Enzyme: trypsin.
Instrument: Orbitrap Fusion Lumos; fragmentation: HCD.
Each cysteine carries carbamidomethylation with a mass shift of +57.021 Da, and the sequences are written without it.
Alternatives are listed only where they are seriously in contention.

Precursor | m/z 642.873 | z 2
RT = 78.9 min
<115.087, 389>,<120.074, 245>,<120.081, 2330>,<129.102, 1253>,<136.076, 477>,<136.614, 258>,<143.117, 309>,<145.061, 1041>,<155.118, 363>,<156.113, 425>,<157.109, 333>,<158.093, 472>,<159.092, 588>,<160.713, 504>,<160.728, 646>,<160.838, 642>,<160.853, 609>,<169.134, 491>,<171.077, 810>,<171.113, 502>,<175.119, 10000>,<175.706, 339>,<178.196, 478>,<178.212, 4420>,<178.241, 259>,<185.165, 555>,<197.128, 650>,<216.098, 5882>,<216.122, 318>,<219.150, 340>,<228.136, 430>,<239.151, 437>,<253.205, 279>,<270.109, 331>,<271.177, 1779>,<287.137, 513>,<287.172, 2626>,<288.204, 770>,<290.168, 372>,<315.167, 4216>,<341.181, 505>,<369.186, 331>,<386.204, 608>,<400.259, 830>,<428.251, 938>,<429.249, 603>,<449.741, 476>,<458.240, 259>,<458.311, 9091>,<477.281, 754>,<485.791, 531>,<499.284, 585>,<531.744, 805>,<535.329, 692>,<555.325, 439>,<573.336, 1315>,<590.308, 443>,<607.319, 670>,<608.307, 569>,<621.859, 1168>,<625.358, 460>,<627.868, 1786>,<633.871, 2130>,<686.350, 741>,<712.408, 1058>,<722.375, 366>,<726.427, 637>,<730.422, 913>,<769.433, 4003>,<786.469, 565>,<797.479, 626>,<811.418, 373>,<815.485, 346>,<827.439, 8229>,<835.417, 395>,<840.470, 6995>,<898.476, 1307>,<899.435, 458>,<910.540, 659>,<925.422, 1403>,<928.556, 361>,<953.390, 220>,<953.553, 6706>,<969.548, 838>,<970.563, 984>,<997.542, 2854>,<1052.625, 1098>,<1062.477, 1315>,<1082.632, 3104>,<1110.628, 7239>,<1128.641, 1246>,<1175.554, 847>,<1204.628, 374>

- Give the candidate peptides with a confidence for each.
  SGAVLAGRDAVLR (0.99)

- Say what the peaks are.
  y1+ = 175.119; y2+ = 288.204; y4+ = 458.311; y5+ = 573.336; y8++ = 429.249; y9++ = 485.791; y10++ = 535.329; b2+ = 145.061; b3+ = 216.098; b4+ = 315.167; b5+ = 428.251; b6+ = 499.284; b8+ = 712.408; b9+ = 827.439; b10+ = 898.476; b10++ = 449.741; b11+ = 997.542; b12+ = 1110.628; y1-H2O+ = 157.109; y1-NH3+ = 158.093; y2-NH3+ = 271.177; y5-H2O+ = 555.325; y7-NH3+ = 769.433; y8-NH3+ = 840.470; y9-NH3+ = 953.553; y9-NH3++ = 477.281; y10-NH3+ = 1052.625; a4+ = 287.172; a5+ = 400.259; a11+ = 969.548; a12+ = 1082.632; precursor-H2O++ = 633.871; AV-CO internal = 143.117; AV internal = 171.113; GAV internal = 228.136

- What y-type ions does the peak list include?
  y1, y2, y4, y5, y8, y9 and y10.